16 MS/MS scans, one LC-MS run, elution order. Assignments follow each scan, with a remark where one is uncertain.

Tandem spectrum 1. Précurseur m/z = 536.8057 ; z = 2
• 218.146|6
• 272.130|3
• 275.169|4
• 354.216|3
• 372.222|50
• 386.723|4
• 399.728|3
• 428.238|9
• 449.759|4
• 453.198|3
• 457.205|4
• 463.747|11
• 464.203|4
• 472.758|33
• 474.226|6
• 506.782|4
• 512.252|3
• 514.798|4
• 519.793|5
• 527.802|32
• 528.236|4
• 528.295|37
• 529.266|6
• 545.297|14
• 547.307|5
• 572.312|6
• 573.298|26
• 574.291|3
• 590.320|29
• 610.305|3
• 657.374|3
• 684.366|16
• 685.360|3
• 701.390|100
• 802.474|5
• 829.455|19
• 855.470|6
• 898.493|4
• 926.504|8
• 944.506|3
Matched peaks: 701.390 [b6] | 372.222 [y4] | 528.295 [p-NH3^2] | 527.802 [p-H2O^2] | 573.298 [b5] | 684.366 [b6-NH3] | 428.238 [b8^2] | 926.504 [b9] | 855.470 [b8] | 474.226 [b4] | 218.146 [y2] | 275.169 [y3] | 457.205 [b4-NH3] | 898.493 [y9-H2O] | 449.759 [y9-H2O^2] | 399.728 [b7^2]
Proposed sequence: RDTTVKPGAK (99%)
Mods: none; Calculated mass: 1071.6037 Da; Specificity: one end was not made by the enzyme

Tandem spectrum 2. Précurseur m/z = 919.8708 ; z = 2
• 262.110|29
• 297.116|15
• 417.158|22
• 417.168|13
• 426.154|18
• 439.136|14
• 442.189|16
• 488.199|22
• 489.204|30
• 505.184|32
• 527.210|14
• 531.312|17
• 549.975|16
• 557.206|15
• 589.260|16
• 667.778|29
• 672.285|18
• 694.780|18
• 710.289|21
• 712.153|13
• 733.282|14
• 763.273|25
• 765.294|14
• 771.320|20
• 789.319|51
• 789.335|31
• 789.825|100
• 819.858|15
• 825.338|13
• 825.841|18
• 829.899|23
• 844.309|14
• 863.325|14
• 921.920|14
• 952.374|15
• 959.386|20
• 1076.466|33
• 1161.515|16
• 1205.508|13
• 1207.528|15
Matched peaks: 1076.466 [b11] | 505.184 [y5] | 763.273 [y7] | 417.158 [b4] | 488.199 [b5] | 959.386 [y9-H2O] | 1205.508 [b12]
Proposed sequence: TAEN[+0.9840]ATSGETLEENEAGD (80%)

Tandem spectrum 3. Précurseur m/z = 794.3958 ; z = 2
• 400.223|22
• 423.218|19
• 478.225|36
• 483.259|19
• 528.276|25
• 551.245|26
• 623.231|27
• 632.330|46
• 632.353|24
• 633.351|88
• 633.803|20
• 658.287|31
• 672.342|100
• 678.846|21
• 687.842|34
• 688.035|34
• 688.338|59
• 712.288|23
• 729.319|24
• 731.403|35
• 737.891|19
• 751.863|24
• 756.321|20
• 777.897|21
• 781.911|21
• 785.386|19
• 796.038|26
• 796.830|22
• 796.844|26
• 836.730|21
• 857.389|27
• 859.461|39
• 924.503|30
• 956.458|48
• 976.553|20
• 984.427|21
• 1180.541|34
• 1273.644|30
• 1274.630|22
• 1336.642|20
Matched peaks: 956.458 [b9] | 632.330 [y6] | 859.461 [y8] | 478.225 [b4] | 731.403 [y7] | 687.842 [y13^2] | 1180.541 [b12-NH3] | 1273.644 [y12] | 857.389 [b8] | 729.319 [b7] | 712.288 [b7-NH3] | 678.846 [y13-H2O^2] | 785.386 [p-H2O^2]
Proposed sequence: NVTYGGHQVPGSPFK (85%)
Mods: none; Calculated mass: 1586.7841 Da; Specificity: one end was not made by the enzyme

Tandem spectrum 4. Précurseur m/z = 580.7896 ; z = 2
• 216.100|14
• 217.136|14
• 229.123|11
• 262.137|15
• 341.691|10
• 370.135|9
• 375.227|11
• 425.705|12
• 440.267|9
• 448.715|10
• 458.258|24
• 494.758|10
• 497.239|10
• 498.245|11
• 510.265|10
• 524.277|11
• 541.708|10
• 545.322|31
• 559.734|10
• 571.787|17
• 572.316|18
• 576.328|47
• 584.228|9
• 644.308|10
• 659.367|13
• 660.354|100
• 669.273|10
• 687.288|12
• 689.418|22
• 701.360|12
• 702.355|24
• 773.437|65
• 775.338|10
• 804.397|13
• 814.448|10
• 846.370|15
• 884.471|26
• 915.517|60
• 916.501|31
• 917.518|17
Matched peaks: 660.354 [y6] | 773.437 [y7] | 545.322 [y5] | 884.471 [y8-NH3] | 571.787 [p-H2O^2] | 262.137 [y2] | 687.288 [b7] | 375.227 [y3] | 494.758 [y9^2] | 669.273 [b7-H2O] | 370.135 [b4-H2O]
Proposed sequence: N[+0.9840]GSQIDAVLDK (98%)
Mods: deamidation on N1; Calculated mass: 1159.5721 Da

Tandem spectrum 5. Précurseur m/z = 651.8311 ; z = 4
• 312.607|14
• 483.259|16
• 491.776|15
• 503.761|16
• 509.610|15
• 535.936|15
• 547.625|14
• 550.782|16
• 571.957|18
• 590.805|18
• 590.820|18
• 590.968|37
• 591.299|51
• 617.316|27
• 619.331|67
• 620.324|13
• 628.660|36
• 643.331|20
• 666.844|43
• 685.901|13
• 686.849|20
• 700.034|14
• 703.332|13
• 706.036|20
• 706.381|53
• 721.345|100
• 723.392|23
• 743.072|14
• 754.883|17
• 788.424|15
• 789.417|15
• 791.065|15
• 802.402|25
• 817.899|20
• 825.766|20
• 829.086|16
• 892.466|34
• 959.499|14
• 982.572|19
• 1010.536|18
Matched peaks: 721.345 [y6] | 591.299 [b15^3+i] | 666.844 [b11^2] | 590.968 [b15^3] | 628.660 [b16^3] | 617.316 [b10^2] | 723.392 [b12^2] | 706.036 [y18^3] | 571.957 [b14^3] | 754.883 [y13^2] | 791.065 [b20^3] | 959.499 [b8] | 703.332 [y6-H2O]
Proposed sequence: MN[+0.9840]NKPLFLHHVIMHGIPNFESK (45%) / MNN[+0.9840]KPLFLHHVIMHGIPNFESK (30%)
These differ only in where the modification sits.

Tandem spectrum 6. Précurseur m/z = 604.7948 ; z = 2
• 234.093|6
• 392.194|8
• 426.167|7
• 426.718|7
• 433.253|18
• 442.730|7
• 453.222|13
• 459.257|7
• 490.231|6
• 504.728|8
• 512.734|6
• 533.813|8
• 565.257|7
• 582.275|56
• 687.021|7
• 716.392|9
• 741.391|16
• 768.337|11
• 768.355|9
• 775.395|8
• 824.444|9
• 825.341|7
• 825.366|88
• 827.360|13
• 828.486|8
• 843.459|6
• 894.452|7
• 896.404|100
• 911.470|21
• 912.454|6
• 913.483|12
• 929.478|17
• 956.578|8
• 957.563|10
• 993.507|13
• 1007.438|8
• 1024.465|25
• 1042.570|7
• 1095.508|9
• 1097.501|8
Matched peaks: 896.404 [y7] | 825.366 [y6] | 582.275 [y4] | 1024.465 [y8] | 453.222 [y3] | 1095.508 [y9] | 768.355 [y5] | 1007.438 [y8-NH3] | 512.734 [y8^2]
Proposed sequence: IAQAGWEMFR (99%)
Mods: none; Calculated mass: 1207.5808 Da; Specificity: one end was not made by the enzyme

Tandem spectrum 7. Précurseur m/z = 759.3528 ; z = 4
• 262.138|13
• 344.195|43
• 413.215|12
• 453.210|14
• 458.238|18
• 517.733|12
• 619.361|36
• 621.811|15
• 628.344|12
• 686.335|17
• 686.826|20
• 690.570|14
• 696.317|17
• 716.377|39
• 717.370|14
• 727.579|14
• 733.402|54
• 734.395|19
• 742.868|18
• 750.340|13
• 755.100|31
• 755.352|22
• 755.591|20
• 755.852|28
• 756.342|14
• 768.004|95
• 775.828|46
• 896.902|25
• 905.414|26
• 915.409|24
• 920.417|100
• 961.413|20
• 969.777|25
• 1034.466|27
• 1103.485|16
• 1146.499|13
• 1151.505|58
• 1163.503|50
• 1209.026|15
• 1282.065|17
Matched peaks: 920.417 [y24^3] | 768.004 [y20^3] | 1151.505 [b20^2] | 733.402 [b6] | 1163.503 [y10] | 775.828 [y13^2] | 344.195 [int(FPV)] | 716.377 [b6-NH3] | 619.361 [b5] | 755.100 [p-NH3^4] | 1034.466 [y9] | 905.414 [y8] | 896.902 [y15^2] | 755.352 [p-NH3^4+i] | 961.413 [y16^2] | 686.826 [y12-H2O^2] | 742.868 [b13^2] | 458.238 [int(PVFN)] | 1282.065 [y22^2] | 686.335 [b12^2] | 621.811 [b11^2] | 453.210 [y8^2] | 262.138 [y2] | 1146.499 [y10-NH3] | 517.733 [y9^2]
Proposed sequence: KFPVFNPAT[-18.0106]EEELC[+57.0215]QVEEGDKEDVDK (55%) / KFPVFNPATE[-18.0106]EELC[+57.0215]QVEEGDKEDVDK (25%)
These differ only in where the modification sits.

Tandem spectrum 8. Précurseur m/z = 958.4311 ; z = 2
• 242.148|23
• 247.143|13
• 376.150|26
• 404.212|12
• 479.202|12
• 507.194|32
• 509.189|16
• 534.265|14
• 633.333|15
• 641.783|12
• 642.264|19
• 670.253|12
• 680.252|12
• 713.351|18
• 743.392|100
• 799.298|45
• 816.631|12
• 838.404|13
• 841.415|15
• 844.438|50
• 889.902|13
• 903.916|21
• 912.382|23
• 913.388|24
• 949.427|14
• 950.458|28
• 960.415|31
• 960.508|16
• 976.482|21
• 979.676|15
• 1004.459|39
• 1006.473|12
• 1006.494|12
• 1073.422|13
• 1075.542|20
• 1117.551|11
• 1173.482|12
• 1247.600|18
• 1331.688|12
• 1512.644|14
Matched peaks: 743.392 [y6] | 844.438 [y7] | 799.298 [b6] | 1004.459 [y8] | 507.194 [b4] | 376.150 [b3] | 913.388 [b7+i] | 242.148 [int(LQ)] | 912.382 [b7] | 642.264 [a5] | 1512.644 [b12] | 949.427 [p-H2O^2] | 404.212 [y3] | 670.253 [b5] | 1117.551 [y9]
Proposed sequence: M[+15.9949]LDMYELC[+57.0215]TPELQEK (90%) / MLDM[+15.9949]YELC[+57.0215]TPELQEK (5%)
These differ only in where the modification sits.
Mods: oxidation on M1 and carbamidomethylation on C8; Calculated mass: 1914.8413 Da; Specificity: one end was not made by the enzyme

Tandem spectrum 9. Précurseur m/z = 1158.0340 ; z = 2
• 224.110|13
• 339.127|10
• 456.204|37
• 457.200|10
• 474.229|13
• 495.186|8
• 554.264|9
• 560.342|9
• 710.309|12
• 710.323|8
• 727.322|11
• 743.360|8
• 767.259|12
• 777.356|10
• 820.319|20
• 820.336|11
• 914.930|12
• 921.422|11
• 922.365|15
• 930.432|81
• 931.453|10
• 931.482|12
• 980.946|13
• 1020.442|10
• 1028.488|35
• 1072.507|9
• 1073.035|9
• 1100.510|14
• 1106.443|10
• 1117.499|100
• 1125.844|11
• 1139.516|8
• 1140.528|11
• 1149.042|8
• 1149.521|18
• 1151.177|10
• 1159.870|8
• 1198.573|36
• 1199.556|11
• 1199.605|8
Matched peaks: 1117.499 [y10] | 930.432 [y17^2] | 456.204 [b5] | 1198.573 [b12] | 1028.488 [y19^2] | 820.319 [y7] | 1149.521 [p-NH3^2] | 1100.510 [y21^2] | 474.229 [y4] | 727.322 [b8] | 921.422 [y17-H2O^2] | 1199.556 [y11-NH3] | 1020.442 [y9] | 339.127 [b4-H2O] | 457.200 [y4-NH3] | 1149.042 [p-H2O^2]
Proposed sequence: DGSPVPSSPFQVPVTEGC[+57.0215]DPSR (90%)
Mods: carbamidomethylation on C18; Calculated mass: 2314.0536 Da; Specificity: one end was not made by the enzyme

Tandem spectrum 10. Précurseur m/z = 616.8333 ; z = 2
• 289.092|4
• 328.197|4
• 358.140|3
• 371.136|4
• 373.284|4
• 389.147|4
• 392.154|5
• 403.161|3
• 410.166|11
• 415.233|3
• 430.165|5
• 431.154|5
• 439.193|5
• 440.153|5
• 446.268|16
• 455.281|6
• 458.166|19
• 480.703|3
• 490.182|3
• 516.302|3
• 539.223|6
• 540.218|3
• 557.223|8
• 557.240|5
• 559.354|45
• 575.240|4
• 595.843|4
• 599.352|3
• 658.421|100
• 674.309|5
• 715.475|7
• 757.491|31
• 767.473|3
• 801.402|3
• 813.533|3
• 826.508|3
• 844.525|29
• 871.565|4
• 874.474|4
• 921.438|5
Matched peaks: 658.421 [y6] | 559.354 [y5] | 757.491 [y7] | 844.525 [y8] | 458.166 [b5-H2O] | 446.268 [y4] | 557.240 [b6-H2O] | 674.309 [b7] | 328.197 [y3-NH3] | 575.240 [b6] | 371.136 [b4-H2O] | 389.147 [b4] | 826.508 [y8-H2O]
Proposed sequence: D[-18.0106]GSFSVVITGLR (20%) / DGS[-18.0106]FSVVITGLR (15%)
These differ only in where the modification sits.

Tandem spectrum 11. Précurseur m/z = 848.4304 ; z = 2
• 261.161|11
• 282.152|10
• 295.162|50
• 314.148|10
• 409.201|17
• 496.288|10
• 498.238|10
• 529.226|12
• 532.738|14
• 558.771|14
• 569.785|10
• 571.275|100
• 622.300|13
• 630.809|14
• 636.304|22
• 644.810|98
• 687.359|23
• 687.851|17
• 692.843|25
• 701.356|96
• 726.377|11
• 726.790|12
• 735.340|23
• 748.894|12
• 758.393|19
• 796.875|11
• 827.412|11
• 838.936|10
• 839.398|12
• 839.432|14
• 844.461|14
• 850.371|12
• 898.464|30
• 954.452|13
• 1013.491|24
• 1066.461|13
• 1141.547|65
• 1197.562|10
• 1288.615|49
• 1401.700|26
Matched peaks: 571.275 [b10^2] | 644.810 [b11^2] | 701.356 [b12^2] | 1141.547 [b10] | 295.162 [y2] | 1288.615 [b11] | 898.464 [b8] | 1401.700 [b12] | 692.843 [b12-NH3^2] | 1013.491 [b9] | 636.304 [b11-NH3^2] | 839.432 [p-H2O^2] | 748.894 [b13-H2O^2] | 827.412 [b7] | 726.377 [b6] | 261.161 [int(FI)] | 498.238 [b9-H2O^2] | 496.288 [b4]
Proposed sequence: RPELTETADQFILY (99%)
Mods: none; Calculated mass: 1694.8516 Da; Specificity: one end was not made by the enzyme

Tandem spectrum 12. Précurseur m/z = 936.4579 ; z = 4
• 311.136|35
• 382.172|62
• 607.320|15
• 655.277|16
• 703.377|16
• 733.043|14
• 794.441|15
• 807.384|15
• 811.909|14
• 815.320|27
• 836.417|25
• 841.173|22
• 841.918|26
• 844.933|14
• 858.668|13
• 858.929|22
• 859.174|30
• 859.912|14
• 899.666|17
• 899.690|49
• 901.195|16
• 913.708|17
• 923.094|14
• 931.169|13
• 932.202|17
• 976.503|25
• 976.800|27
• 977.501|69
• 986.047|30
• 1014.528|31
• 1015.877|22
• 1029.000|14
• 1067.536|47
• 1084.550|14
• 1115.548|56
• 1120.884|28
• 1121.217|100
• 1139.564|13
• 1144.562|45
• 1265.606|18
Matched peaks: 1121.217 [y28^3+i] | 382.172 [b3] | 1115.548 [y9] | 1067.536 [y27^3] | 1144.562 [y29^3] | 311.136 [b2] | 986.047 [y17^2] | 1120.884 [y28^3] | 815.320 [b6] | 976.503 [y25^3] | 1265.606 [b21^2] | 703.377 [y18^3] | 858.668 [y29^4]
Proposed sequence: FYAC[+57.0215]C[+57.0215]LQYQEALSHPLALHLNPHTNMVC[+57.0215]LLK selected as M+1 (70%)

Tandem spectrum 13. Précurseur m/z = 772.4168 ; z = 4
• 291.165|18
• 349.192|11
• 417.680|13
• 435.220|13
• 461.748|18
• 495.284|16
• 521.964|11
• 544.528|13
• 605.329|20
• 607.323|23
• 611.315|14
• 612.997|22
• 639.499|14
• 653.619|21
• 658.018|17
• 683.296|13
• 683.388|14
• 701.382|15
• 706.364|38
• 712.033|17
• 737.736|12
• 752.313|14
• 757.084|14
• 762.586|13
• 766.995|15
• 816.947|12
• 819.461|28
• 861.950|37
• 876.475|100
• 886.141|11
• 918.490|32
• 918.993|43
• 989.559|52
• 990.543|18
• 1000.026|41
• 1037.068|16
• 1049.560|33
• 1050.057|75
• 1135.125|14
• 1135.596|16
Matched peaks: 876.475 [y10] | 1050.057 [b17^2+i] | 989.559 [y11] | 918.993 [b15^2+i] | 1000.026 [b16^2] | 706.364 [y8] | 861.950 [b14^2] | 1049.560 [b17^2] | 918.490 [b15^2] | 819.461 [y9] | 605.329 [y7] | 291.165 [y3] | 495.284 [y11^2] | 435.220 [y5] | 737.736 [b18^3]
Proposed sequence: LLRPPYERPELPTC[+57.0215]LYVIGLTGISGSGK (90%)
Mods: carbamidomethylation on C14; Calculated mass: 3085.6634 Da; Specificity: one end was not made by the enzyme

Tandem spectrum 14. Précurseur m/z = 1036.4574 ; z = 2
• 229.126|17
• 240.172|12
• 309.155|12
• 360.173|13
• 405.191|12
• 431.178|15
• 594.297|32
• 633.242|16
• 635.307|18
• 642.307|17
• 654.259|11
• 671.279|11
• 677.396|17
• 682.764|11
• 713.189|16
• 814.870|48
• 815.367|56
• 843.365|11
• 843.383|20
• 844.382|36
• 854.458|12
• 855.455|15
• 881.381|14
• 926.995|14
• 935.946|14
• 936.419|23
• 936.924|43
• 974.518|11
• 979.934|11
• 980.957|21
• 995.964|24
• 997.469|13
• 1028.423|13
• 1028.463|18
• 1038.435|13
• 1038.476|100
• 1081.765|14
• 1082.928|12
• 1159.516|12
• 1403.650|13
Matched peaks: nothing assigned
Proposed sequence: unassigned

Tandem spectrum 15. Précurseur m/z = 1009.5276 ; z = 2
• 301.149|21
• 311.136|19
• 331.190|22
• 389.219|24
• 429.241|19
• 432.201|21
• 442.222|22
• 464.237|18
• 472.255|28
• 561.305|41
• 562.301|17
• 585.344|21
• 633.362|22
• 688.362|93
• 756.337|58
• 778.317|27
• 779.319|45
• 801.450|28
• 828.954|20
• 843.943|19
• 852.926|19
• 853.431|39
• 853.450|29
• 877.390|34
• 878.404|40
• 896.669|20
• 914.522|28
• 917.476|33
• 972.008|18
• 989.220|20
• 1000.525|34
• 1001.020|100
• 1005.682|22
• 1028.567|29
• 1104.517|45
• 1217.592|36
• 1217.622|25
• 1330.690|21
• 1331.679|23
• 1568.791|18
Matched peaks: 1001.020 [p-NH3^2] | 688.362 [b6] | 1104.517 [y9] | 1217.592 [y10] | 877.390 [y7] | 1000.525 [p-H2O^2] | 917.476 [y15^2] | 1028.567 [b9] | 914.522 [b8] | 801.450 [b7] | 778.317 [y6] | 442.222 [b4] | 1330.690 [y11] | 843.943 [y14-H2O^2] | 464.237 [y4]
Proposed sequence: LAEQFVLLNLVYETTDK with a sodium ion in place of a proton (+21.982 Da) (unlocalised) (90%)

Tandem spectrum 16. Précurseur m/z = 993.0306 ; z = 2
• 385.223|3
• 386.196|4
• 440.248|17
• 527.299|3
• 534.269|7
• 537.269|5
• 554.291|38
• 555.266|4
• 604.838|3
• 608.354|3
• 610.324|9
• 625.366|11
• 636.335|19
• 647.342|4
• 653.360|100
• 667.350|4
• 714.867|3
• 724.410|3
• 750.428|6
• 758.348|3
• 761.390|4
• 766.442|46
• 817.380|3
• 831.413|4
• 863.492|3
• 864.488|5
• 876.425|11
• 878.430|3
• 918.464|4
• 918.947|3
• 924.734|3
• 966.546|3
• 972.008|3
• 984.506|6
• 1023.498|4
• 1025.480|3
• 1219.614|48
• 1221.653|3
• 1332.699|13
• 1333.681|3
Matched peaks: 653.360 [b6] | 1219.614 [y10] | 766.442 [b7] | 554.291 [b5] | 636.335 [b6-NH3] | 440.248 [b4] | 1332.699 [y11] | 876.425 [y7] | 625.366 [a6] | 534.269 [y4] | 984.506 [p-NH3^2] | 537.269 [b5-NH3] | 1023.498 [y8] | 761.390 [y6] | 386.196 [y3-NH3] | 647.342 [y5] | 863.492 [b8]
Proposed sequence: [+26.0157]-ISVNNVLPVFDNLMQQK (90%)
Mods: an acetaldehyde adduct on the N-terminus; Calculated mass: 1984.0452 Da

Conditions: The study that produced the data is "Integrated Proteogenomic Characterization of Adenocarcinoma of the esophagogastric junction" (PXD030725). This sample is of Homo sapiens origin. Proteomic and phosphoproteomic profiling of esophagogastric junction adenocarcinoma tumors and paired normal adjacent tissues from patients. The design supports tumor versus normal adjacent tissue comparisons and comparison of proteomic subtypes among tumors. Sample conditions: material: esophagogastric junction tissue. Protease used: trypsin. The mass spectrometer was autoflex.